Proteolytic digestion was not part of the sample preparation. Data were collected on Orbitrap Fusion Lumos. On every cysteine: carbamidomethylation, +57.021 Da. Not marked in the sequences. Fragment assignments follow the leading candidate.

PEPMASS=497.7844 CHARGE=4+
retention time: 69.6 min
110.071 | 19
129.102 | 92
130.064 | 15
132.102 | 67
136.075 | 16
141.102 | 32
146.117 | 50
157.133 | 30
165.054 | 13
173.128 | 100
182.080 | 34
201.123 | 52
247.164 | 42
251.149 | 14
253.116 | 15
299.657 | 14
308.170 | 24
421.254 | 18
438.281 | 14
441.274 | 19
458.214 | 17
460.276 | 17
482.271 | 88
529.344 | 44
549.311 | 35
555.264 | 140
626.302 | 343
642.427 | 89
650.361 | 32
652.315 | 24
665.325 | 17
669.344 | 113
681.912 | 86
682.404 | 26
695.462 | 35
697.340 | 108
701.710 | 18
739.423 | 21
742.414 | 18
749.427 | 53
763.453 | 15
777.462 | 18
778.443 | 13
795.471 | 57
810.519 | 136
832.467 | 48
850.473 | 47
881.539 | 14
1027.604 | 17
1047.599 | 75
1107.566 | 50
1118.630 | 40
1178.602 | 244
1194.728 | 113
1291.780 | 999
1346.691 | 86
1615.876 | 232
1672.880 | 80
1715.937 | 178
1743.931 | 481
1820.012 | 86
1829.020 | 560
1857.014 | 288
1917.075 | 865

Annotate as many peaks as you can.
ion	m/z
y1 +L	132.102
y4 +RQL	529.344
y5 +L	642.427
y7 +PA	810.519
y10 +LRD	1194.728
y11 +P	1291.780
y12^2 +A	681.912
y13^2 +D	739.423
y14^2 +W	832.467
y15 +R	1820.012
y16 +P	1917.075
b5	626.302
b6 +A	697.340
b10	1178.602
b12 +PA	1346.691
b14 +LR	1615.876
b15 +Q	1743.931
b16 +L	1857.014
b3-NH3	308.170
a2	141.102
a6	669.344
a15	1715.937
a16	1829.020
int(APLR)	438.281
int(RWD)	458.214
int(PLRD)	482.271
int(PRWD)	555.264
int(PLRDPA)	650.361

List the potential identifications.
APRWDAPLRDPALRQLL
Reliability: 0.99

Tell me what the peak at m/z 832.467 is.
The signal at m/z 832.467 corresponds to y14^2, namely the last 14 residues (WDAPLRDPALRQLL), charge 2+.

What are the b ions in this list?
b5, b6, b10, b12, b14, b15 and b16.

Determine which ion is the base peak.
The peak at m/z 1291.780 is y11: the last 11 residues (PLRDPALRQLL), charge 1+.

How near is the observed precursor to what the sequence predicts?
Error -1.5 ppm vs. calculated m/z 497.7852.